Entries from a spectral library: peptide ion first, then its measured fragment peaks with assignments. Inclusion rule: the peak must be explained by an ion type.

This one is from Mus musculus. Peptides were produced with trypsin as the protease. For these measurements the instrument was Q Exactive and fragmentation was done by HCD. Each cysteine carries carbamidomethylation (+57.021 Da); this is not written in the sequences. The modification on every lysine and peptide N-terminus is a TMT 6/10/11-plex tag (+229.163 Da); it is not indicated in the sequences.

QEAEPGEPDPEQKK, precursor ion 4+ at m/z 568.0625
101.071	2	imm(Q)
102.055	11	imm(E)
155.081	19	int PG
185.092	9	int PD-28
187.071	2	int GE
199.108	3	int EP-28
209.092	3	int EP-18
213.087	10	int PD
227.102	3	int EP
230.170	22	cleaved tag
284.124	18	int EPG
330.234	2	a1
358.228	9	b1
363.233	10	y5(3+)
367.270	4	y2(2+)
376.275	6	y1
422.785	2	y3-17(2+)
431.299	15	y3(2+)
459.275	3	a2
487.270	24	b2
495.820	12	y4(2+)
530.313	4	a3
544.346	100	y5(2+)
558.307	19	b3
601.859	7	y6(2+)
650.386	25	y7(2+)
659.355	12	a4
687.350	42	b4
743.419	3	y9(2+)
841.423	8	b6
942.471	4	a7
970.467	6	b7
Confidence in the match: 99%

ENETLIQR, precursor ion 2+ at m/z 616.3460
101.071	7	imm(Q)
102.055	4	imm(E)
112.087	11	imm(R-17)
157.108	4	y1-18
158.092	17	y1-17
175.119	100	y1
230.170	39	cleaved tag
286.151	13	y2-17
303.177	5	y2
328.223	4	int TLI
331.218	8	a1
359.213	9	b1
473.256	6	b2
529.345	9	y4
574.303	4	a3
602.298	15	b3
607.832	5	parent-17(2+)
630.393	10	y5
685.334	8	b4-18
703.345	31	b4
788.433	7	a5
798.419	6	b5-18
816.429	36	b5
873.478	12	y7
929.513	11	b6
Confidence in the match: 99%

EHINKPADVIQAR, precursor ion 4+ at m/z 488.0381
101.071	5	imm(Q)
110.071	52	imm(H)
112.087	3	imm(R-17)
141.102	8	int PA-28
158.092	7	y1-17
169.097	5	int PA
175.119	27	y1
229.129	4	y2-17
230.170	100	cleaved tag
242.149	4	int IQ
246.156	7	y2
248.639	17	b2(2+)
284.123	14	int PAD
305.181	5	b3(2+)
331.217	8	a1
357.186	6	y3-17
359.212	35	b1
360.889	11	b5(3+)
362.202	17	b4(2+)
374.214	13	y3
383.192	6	int PADV
444.312	3	int NK-28
455.260	5	b8(3+)
468.276	15	a2
472.307	11	int NK
496.271	76	b2
540.831	13	b5(2+)
586.366	21	y5
609.354	6	b3
613.874	8	y9(2+)
641.381	5	int KPAD
670.894	9	y10(2+)
682.389	10	b8(2+)
701.393	15	y6
723.395	4	b4
772.429	12	y7
869.482	19	y8
Confidence in the match: 99%